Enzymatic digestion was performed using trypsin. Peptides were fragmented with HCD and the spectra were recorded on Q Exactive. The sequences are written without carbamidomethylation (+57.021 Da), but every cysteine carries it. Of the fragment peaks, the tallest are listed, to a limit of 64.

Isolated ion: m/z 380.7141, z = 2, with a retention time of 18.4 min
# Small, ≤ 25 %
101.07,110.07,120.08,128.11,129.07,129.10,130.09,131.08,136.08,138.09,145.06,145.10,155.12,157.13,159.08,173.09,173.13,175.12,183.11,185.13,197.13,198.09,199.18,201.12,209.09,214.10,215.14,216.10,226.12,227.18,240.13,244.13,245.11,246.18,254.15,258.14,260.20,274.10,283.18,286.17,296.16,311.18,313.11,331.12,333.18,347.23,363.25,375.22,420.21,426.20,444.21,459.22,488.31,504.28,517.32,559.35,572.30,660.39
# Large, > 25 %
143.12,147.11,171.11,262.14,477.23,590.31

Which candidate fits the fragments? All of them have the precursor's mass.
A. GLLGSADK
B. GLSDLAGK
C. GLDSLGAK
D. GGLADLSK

Candidate A: GLLGSADK. b and y ions matched: 7 for A, 4 for B, 3 for C and 2 for D.

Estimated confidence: 99%
Identified fragments: 129.10 y1-H2O | 130.09 y1-NH3 | 131.08 internal-SA-CO | 143.12 a2 | 145.06 internal-GS | 147.11 y1 | 159.08 internal-SA | 171.11 b2 | 198.09 internal-GSA-H2O | 199.18 internal-LL-CO | 216.10 internal-GSA | 227.18 internal-LL | 240.13 internal-LGS-H2O | 244.13 y2-H2O | 245.11 y2-NH3 | 258.14 internal-LGS | 262.14 y2 | 274.10 internal-SAD | 331.12 internal-GSAD | 333.18 y3 | 420.21 y4 | 459.22 y5-H2O | 477.23 y5 | 572.30 y6-H2O | 590.31 y6